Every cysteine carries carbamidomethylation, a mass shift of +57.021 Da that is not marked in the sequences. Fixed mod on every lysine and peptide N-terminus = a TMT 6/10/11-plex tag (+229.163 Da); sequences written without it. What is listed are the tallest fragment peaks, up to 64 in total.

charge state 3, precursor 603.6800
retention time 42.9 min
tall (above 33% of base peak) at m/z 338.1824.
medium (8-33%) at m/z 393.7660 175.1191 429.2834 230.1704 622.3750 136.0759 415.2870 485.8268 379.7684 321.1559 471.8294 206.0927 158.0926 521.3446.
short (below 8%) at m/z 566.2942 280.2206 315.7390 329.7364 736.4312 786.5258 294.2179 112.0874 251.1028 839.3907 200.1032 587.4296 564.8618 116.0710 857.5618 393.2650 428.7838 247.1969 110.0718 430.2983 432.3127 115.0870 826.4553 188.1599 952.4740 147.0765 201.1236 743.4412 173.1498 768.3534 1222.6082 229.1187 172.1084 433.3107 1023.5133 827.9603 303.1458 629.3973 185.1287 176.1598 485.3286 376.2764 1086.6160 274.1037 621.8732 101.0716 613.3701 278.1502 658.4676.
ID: KAQALASDLDYR
Match probability: 0.90
Share of listed intensity explained: 75%; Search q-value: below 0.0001; Measured neutral mass: 1808.018 Da; Order not shown by the fragments: L9-D10
Peak identities:
| m/z | ion |
|---|---|
| 101.0716 | immonium Q |
| 112.0874 | immonium R-NH3 |
| 136.0759 | immonium Y |
| 158.0926 | y1-NH3 |
| 172.1084 | int AQ-CO |
| 175.1191 | y1 |
| 185.1287 | int AL |
| 200.1032 | int AQ |
| 201.1236 | int DL-CO |
| 229.1187 | int DL |
| 230.1704 | intact tag |
| 274.1037 | int ASD |
| 294.2179 | b1^2+ |
| 321.1559 | y2-NH3 |
| 329.7364 | b2^2+ |
| 338.1824 | y2 |
| 393.7660 | b3^2+ |
| 429.2834 | b4^2+ |
| 485.8268 | b5^2+ |
| 521.3446 | b6^2+ |
| 564.8618 | b7^2+ |
| 566.2942 | y4 |
| 587.4296 | b1 |
| 613.3701 | b8-H2O^2+ |
| 622.3750 | b8^2+ |
| 658.4676 | b2 |
| 736.4312 | b10^2+ |
| 768.3534 | y6 |
| 786.5258 | b3 |
| 839.3907 | y7 |
| 857.5618 | b4 |
| 952.4740 | y8 |
| 1023.5133 | y9 |
| 1222.6082 | y11 |

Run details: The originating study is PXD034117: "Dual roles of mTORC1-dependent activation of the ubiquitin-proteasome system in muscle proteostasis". The sample material stems from Mus musculus. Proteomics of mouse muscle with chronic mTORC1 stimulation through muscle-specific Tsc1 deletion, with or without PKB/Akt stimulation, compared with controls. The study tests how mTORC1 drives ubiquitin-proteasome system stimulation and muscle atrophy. Conditions of this sample: material: skeletal muscle. Digestion protease: trypsin. These spectra were measured on Q Exactive HF.